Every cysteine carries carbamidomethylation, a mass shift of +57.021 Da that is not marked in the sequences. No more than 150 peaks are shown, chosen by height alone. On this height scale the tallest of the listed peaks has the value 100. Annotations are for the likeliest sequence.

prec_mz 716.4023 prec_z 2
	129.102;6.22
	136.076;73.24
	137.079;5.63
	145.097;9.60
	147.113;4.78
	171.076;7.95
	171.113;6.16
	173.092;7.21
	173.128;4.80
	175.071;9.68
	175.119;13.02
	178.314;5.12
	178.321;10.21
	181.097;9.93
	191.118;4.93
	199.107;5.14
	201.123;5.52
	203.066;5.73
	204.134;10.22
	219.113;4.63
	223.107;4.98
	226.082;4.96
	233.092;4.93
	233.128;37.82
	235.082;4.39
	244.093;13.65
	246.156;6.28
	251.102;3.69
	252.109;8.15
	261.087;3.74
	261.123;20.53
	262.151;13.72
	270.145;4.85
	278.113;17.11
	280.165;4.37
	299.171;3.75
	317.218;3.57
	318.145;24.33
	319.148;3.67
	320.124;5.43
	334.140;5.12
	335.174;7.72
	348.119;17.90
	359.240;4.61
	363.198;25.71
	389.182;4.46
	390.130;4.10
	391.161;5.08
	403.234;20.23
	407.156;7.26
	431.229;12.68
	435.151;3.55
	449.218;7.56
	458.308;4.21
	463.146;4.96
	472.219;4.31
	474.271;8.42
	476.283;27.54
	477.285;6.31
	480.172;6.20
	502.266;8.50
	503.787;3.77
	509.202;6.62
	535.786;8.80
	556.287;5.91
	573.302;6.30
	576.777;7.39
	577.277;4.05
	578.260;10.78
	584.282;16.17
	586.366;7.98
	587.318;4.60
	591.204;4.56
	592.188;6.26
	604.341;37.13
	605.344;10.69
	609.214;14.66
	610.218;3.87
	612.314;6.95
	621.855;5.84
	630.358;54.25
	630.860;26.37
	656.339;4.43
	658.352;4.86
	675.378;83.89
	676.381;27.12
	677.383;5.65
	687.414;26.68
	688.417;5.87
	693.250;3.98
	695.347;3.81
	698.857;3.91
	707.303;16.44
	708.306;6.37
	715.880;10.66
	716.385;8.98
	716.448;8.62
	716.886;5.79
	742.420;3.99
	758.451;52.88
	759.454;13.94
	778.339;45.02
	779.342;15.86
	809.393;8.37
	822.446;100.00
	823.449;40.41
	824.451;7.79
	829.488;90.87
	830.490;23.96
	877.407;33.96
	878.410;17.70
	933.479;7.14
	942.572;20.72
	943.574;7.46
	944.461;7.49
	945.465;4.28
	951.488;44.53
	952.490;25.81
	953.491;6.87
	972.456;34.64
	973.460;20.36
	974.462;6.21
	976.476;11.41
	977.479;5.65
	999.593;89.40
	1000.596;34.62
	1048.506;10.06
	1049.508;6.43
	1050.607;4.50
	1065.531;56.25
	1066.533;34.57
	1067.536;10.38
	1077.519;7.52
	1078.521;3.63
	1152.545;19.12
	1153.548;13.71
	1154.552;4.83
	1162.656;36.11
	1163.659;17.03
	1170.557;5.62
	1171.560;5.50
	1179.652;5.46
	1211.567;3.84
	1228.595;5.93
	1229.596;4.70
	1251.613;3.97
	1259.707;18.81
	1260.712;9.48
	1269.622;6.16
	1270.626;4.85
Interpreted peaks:
* 136.076 = imm(Y)
* 137.079 = imm(Y) 13C
* 145.097 = a2
* 173.092 = b2
* 175.119 = y1
* 246.156 = y2
* 270.145 = b3
* 318.145 = int(PYG)
* 319.148 = int(PYG) 13C
* 359.240 = y3
* 389.182 = int(APYG)
* 431.229 = int(PYGL)
* 458.308 = y4
* 472.219 = b5-H2O
* 502.266 = int(PYGLA)
* 573.302 = int(PYGLAA)
* 586.366 = y5
* 630.358 = y12++
* 630.860 = y12++ 13C
* 656.339 = b7-H2O
* 687.414 = y6
* 688.417 = y6 13C
* 758.451 = y7
* 759.454 = y7 13C
* 829.488 = y8
* 830.490 = y8 13C
* 942.572 = y9
* 943.574 = y9 13C
* 999.593 = y10
* 1000.596 = y10 13C
* 1162.656 = y11
* 1163.659 = y11 13C
* 1259.707 = y12
* 1260.712 = y12 13C
Proposed sequence: TAPYGLAATQVLAR, firm
Formula: C64H106N18O19
Calculated monoisotopic mass: 1430.7882 Da
Mass error: +1.3 ppm
Backbone bonds with an ion: 12 of 13
Precursor neutral mass: 1430.790 Da
Further peaks fit a co-eluting peptide: FADIHPAGYPTVVAEENMGK, 3+, precursor 716.02. Ions: y1 147.113, y2 204.134, b2 219.113, b3 334.140, y3 335.174, y4 449.218, y5 578.260, b5 584.282, y6 707.303, y7 778.339, b8 809.393, y8 877.407, b9 972.456, y9 976.476, y10 1077.519, b11 1170.557, b12 1269.622

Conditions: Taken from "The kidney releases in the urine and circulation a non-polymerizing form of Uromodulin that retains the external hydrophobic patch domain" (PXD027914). Conditions of this sample: organism: Homo sapiens; method: Orbitrap Fusion Lumos, trypsin digest, EThcD. The protease here was trypsin. Fragmentation mode: HCD.